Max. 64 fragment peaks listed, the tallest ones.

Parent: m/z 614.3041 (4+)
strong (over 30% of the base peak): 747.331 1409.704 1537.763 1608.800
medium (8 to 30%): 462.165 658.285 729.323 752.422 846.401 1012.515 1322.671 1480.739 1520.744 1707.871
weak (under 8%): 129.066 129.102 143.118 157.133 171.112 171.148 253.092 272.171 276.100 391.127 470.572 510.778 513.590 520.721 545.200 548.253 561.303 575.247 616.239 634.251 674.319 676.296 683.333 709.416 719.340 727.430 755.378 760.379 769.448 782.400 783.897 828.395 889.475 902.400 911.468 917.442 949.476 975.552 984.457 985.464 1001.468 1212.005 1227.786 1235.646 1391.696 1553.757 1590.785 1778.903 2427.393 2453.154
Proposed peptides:
#1 M(+15.99)QDAITAVAGASSNTNHPMLRPR - secure
Calculated mass: 2453.1904 Da
Explained intensity: 85%
Bonds covered: 16 of 22
Protein match: ATP synthase gamma chain (atpG, Q99SF4)
Species: Staphylococcus aureus
Observed mass: 2453.187 Da
Fragment matches: {"129.066": "int(AG)", "143.118": "int(AV-CO)", "171.112": "int(AV)", "272.171": "y2", "276.100": "b2", "391.127": "b3", "462.165": "b4", "470.572": "y12^3", "510.778": "y8^2", "561.303": "y9^2", "575.247": "b5", "658.285": "b6-H2O", "676.296": "b6", "683.333": "b7-CH4SO", "719.340": "a7", "729.323": "b7-H2O", "747.331": "b7", "752.422": "y6-NH3", "760.379": "y14-H2O^2", "769.448": "y6", "782.400": "b8-CH4SO", "828.395": "b8-H2O", "846.401": "b8", "889.475": "y7-NH3", "917.442": "b9", "1235.646": "y10", "1322.671": "y11", "1391.696": "y12-H2O", "1409.704": "y12", "1480.739": "y13", "1520.744": "y14-NH3", "1537.763": "y14", "1590.785": "y15-H2O", "1608.800": "y15", "1707.871": "y16", "1778.903": "y17"}

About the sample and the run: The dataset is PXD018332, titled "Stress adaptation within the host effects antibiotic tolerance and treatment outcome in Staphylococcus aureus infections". The sample analysed here came from Staphylococcus aureus. The study asks how host-mediated stress (acidic pH, neutrophils, murine abscesses) and antibiotic treatment promote antibiotic-tolerant persisters in Staphylococcus aureus. Proteomics of insoluble protein fractions was used to link protein aggregation with dormancy and regrowth. The sample: extract: insoluble protein fraction, trypsin digest. Proteolysis was carried out with trypsin. The peptides were measured on Q Exactive.